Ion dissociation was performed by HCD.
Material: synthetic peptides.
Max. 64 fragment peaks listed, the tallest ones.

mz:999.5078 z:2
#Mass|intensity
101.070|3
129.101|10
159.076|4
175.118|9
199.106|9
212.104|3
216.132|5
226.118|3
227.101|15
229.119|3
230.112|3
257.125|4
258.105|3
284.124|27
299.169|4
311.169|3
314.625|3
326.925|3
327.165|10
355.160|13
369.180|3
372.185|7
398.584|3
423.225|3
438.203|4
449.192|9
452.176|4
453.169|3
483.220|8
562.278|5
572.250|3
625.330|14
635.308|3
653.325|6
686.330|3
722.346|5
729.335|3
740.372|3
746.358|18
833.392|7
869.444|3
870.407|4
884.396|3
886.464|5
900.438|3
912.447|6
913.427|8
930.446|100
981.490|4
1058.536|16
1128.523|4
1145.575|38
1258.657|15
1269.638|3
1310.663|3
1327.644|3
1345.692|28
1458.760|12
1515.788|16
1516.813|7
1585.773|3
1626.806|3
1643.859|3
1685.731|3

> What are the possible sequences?
* PEGAQGLSLSKPSPSLGC(cam)GR (prob. 99%)

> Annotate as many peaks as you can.
- 101.070: imm. Q
- 175.118: y1+
- 199.106: a2+
- 216.132: SK internal
- 227.101: b2+
- 257.125: GAQ internal
- 284.124: b3+
- 299.169: QGL internal
- 327.165: a4+
- 355.160: b4+
- 449.192: y4+
- 483.220: b5+
- 562.278: y5+
- 572.250: PSLGC(cam)G internal
- 625.330: a7+
- 635.308: b7-H2O+
- 653.325: b7+
- 722.346: b8-H2O+
- 729.335: y7-NH3+
- 746.358: y7+
- 833.392: y8+
- 886.464: y18++
- 912.447: b19++
- 913.427: y9-NH3+
- 930.446: y9+
- 1058.536: y10+
- 1145.575: y11+
- 1258.657: y12+
- 1345.692: y13+
- 1458.760: y14+
- 1515.788: y15+
- 1626.806: y16-NH3+
- 1643.859: y16+

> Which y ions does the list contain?
y1, y4, y5, y7, y8, y9, y10, y11, y12, y13, y14, y15, y16 and y18.

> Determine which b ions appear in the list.
b2, b3, b4, b5, b7 and b19.

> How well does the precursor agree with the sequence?
Error in ppm: +0.5 (calculated m/z 999.5073).

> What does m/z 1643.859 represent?
m/z 1643.859 is labelled y16+, which refers to the last 16 residues (QGLSLSKPSPSLGCGR), charge 1+.